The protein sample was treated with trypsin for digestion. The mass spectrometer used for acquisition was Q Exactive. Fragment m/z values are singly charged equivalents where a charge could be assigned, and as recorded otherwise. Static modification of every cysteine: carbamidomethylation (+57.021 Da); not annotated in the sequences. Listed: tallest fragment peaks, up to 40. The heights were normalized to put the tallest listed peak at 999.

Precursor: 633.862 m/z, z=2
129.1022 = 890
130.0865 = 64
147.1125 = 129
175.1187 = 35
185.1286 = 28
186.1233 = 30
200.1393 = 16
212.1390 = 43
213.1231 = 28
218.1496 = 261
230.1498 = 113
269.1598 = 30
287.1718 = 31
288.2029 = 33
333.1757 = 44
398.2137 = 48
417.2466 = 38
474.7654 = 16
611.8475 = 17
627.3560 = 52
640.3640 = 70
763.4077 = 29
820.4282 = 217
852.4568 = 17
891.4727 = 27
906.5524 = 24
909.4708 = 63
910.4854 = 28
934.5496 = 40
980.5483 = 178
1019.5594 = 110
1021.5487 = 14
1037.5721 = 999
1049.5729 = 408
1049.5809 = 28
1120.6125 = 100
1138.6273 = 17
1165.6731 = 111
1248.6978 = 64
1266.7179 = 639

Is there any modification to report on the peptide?
Nope.

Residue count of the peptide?
12 residues long.

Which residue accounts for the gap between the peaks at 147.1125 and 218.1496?
For a gap of 71.0371, the match is alanine (A), with residue mass 71.0371.

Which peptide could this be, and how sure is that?
TKGPSRPPLDAK
Match confidence: almost certain
Other candidates: -

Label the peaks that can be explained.
129.10: y1-H2O
130.09: y1-NH3
147.11: y1
186.12: int. KG
200.14: y2-H2O
212.14: b2-H2O
213.12: b2-NH3
218.15: y2
230.15: b2
269.16: b3-H2O
287.17: b3
333.18: y3
398.21: int. GPSR
627.36: b6
640.36: y6
906.55: a9
934.55: b9
980.55: y9
1019.56: y10-H2O
1037.57: y10
1049.57: b10
1120.61: b11
1165.67: y11
1266.72: prec

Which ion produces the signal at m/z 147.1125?
m/z 147.1125 is labelled y1, which refers to the last residue (K), charge 1+.